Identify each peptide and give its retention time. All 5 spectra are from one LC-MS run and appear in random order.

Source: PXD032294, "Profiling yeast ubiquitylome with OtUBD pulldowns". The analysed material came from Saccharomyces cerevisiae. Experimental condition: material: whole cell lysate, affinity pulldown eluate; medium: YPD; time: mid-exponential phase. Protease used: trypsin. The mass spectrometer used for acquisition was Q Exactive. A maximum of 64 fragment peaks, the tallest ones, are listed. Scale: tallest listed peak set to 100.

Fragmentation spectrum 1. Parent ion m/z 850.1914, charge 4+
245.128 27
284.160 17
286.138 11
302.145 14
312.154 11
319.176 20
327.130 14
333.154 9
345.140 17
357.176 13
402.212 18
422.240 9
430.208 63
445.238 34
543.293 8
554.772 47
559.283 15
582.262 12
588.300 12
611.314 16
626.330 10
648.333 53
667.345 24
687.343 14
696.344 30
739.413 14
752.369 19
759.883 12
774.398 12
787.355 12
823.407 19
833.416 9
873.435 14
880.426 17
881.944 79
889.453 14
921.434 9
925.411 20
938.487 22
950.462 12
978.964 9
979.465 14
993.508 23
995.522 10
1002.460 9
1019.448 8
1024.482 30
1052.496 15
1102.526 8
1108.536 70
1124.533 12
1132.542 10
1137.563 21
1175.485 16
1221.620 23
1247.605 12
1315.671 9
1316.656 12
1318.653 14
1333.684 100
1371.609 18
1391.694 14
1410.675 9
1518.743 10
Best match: SASQHAGLAGLDISTLLPFGQPVIVNDHNPNSK - confident
Peak labels:
445.238  y4
559.283  y5
696.344  y6
925.411  y8
1024.482  y9
1137.563  y10
1333.684  y12
667.345  y12++
759.883  y14++
833.416  y15++
881.944  y16++
588.300  y16+++
938.487  y17++
582.262  b6
752.369  b8
823.407  b9
880.426  b10
993.508  b11
1108.536  b12
554.772  b12++
1221.620  b13
611.314  b13++
1315.671  y12-H2O
1316.656  y12-NH3
873.435  y16-NH3++
1391.694  b15-H2O
245.128  PF internal
286.138  GLD internal
333.154  FGQ internal
357.176  AGLD internal
430.208  PFGQ internal
626.330  PFGQPV internal
tR = 157.8 min

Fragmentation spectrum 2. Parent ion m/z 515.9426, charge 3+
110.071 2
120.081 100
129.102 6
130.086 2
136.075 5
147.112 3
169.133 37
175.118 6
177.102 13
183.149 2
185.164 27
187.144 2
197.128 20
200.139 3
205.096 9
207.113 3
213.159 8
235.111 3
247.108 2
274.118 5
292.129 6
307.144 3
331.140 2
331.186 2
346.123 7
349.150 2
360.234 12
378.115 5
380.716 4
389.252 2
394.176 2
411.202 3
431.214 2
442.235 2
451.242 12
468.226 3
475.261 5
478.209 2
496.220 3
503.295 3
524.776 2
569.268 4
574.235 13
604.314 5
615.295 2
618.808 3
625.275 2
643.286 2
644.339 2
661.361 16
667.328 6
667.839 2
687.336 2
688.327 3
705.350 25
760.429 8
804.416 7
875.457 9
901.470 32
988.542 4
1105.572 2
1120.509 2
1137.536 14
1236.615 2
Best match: VLPVC[Methylthio]LDVGTNNKK - confident
Peak labels:
147.112  y1
389.252  y3
503.295  y4
661.361  y6
331.186  y6++
760.429  y7
380.716  y7++
875.457  y8
988.542  y9
1137.536  y10
569.268  y10++
1236.615  y11
618.808  y11++
667.328  y12++
213.159  b2
129.102  y1-H2O
130.086  y1-NH3
644.339  y6-NH3
1120.509  y10-NH3
185.164  a2
346.123  PVC[Methylthio] internal
378.115  C[Methylthio]LD internal
574.235  PVC[Methylthio]LD internal
tR = 110.2 min

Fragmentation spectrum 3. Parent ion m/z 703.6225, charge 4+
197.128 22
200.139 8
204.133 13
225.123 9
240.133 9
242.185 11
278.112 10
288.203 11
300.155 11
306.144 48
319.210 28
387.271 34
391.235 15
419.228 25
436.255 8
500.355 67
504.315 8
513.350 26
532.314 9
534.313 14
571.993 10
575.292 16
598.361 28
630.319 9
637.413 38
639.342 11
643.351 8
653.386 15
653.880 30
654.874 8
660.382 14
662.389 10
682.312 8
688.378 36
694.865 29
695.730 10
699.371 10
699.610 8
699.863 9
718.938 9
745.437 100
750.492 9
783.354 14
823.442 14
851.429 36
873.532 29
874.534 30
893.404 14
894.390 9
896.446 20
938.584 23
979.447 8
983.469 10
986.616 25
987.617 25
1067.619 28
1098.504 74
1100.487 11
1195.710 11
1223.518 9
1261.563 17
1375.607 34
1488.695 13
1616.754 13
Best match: [Gln->pyro-Glu]-QLEDGRTLSDYNIQKESTLHLVLR - confident
Peak labels:
288.203  y2
387.271  y3
500.355  y4
637.413  y5
319.210  y5++
750.492  y6
938.584  y8
1067.619  y9
534.313  y9++
1195.710  y10
598.361  y10++
662.389  y11++
718.938  y12++
571.993  y14+++
639.342  y16+++
225.123  b2
682.312  b6
783.354  b7
896.446  b8
983.469  b9
1098.504  b10
1261.563  b11
1375.607  b12
1488.695  b13
1616.754  b14
653.386  y11-H2O++
653.880  y11-NH3++
197.128  a2
699.371  parent-NH3++++
278.112  YN internal
tR = 127.7 min

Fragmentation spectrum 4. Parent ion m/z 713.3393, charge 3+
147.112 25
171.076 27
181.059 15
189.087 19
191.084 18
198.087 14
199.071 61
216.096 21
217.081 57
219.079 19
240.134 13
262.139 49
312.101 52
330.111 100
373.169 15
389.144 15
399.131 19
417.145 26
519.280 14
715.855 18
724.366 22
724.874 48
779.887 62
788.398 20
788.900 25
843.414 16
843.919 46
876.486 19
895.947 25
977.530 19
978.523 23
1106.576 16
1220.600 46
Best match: ESMSQQNLNETTQKKEDK - confident
Peak labels:
147.112  y1
262.139  y2
519.280  y4
876.486  y7
977.530  y8
1106.576  y9
1220.600  y10
724.366  y12++
788.398  y13++
895.947  y15++
217.081  b2
373.169  y3-H2O
715.855  y12-NH3++
779.887  y13-NH3++
843.414  y14-H2O++
843.919  y14-NH3++
199.071  b2-H2O
330.111  b3-H2O
417.145  b4-H2O
189.087  a2
191.084  SM-CO internal
198.087  SQ-H2O internal
216.096  SQ internal
219.079  SM internal
788.900  y13++ isotope
tR = 35.2 min

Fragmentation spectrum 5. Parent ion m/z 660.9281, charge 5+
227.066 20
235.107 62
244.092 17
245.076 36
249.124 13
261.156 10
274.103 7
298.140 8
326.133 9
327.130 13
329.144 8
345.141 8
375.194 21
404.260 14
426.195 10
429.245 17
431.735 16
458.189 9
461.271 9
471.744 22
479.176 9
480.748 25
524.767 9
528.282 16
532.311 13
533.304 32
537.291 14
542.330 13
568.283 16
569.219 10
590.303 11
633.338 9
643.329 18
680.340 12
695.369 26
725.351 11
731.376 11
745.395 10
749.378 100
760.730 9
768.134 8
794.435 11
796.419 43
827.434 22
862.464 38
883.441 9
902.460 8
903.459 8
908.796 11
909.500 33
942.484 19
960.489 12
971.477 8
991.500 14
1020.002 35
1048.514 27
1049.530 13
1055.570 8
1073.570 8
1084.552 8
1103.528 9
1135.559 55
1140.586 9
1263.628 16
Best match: SFEDVNETVIKPHVQQWQSGELSEETKR - confident
Peak labels:
404.260  y3
533.304  y4
749.378  y6
375.194  y6++
862.464  y7
431.735  y7++
991.500  y8
1048.514  y9
524.767  y9++
1135.559  y10
568.283  y10++
1263.628  y11
725.351  y12++
971.477  y16++
1020.002  y17++
1140.586  y19++
760.730  y19+++
827.434  y21+++
235.107  b2
479.176  b4
680.340  b12++
731.376  y6-H2O
227.066  ED-H2O internal
244.092  NE internal
245.076  ED internal
274.103  SGE internal
327.130  NET-H2O internal
329.144  DVN internal
345.141  NET internal
458.189  EDVN internal
590.303  PHVQQ internal
Probably mixed in: IQHHITETILTYASLNK/3 at m/z 661.36, with y2 261.156, y4 461.271, y5 532.311, y6 695.369, y7 796.419, y8 909.500, b8 960.489, b9 1073.570
tR = 106.2 min